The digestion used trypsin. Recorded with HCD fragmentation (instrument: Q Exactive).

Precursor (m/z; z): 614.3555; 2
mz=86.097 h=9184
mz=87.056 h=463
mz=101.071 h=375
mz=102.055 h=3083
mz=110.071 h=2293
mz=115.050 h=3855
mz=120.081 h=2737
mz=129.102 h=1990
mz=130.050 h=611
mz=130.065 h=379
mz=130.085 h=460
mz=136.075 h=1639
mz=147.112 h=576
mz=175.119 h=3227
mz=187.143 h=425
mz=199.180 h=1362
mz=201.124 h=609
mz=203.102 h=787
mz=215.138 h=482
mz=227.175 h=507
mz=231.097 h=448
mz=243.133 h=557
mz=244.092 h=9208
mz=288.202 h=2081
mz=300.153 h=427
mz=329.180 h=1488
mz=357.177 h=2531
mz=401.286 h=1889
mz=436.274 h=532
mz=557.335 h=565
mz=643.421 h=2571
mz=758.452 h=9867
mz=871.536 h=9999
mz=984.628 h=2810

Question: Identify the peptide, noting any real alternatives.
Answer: GGELLDK(gg)ILR [99%]

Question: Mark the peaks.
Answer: Imm-L/I = 86.097 | a2 = 87.056 | Imm-E = 102.055 | b2 = 115.050 | y1 = 175.119 | LL-CO internal = 199.180 | EL-CO internal = 215.138 | LL internal = 227.175 | EL internal = 243.133 | b3 = 244.092 | y2 = 288.202 | GEL internal = 300.153 | a4 = 329.180 | b4 = 357.177 | y3 = 401.286 | y6++ = 436.274 | y8++ = 557.335 | y4 = 643.421 | y5 = 758.452 | y6 = 871.536 | y7 = 984.628

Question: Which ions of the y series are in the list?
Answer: y1, y2, y3, y4, y5, y6, y7 and y8.

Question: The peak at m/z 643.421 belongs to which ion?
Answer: For m/z 643.421, the assignment is y4: the last 4 residues (KILR), charge 1+.